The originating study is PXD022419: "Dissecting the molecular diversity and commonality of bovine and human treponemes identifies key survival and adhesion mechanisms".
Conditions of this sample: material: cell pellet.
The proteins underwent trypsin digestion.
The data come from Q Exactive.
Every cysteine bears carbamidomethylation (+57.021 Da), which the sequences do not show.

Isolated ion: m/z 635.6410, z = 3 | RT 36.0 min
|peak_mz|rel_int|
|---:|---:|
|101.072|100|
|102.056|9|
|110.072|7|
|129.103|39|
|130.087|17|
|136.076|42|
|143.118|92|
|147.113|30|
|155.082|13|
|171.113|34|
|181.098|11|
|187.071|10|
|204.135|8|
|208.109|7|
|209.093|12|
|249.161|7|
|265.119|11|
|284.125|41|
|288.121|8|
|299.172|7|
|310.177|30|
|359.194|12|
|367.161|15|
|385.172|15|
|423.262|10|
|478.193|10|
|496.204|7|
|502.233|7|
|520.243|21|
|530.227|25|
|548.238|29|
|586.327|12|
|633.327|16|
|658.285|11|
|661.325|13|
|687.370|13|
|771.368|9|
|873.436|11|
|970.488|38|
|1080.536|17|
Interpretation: ATERPFTSEYDKFEGK
Confidence: 0.60
Not ruled out: other, 0.40
Neutral mass: 1903.901 Da
Peak annotations: 102.056 immonium E, 129.103 y1-H2O, 130.087 y1-NH3, 136.076 immonium Y, 147.113 y1, 155.082 b2-H2O, 204.135 y2, 284.125 b3-H2O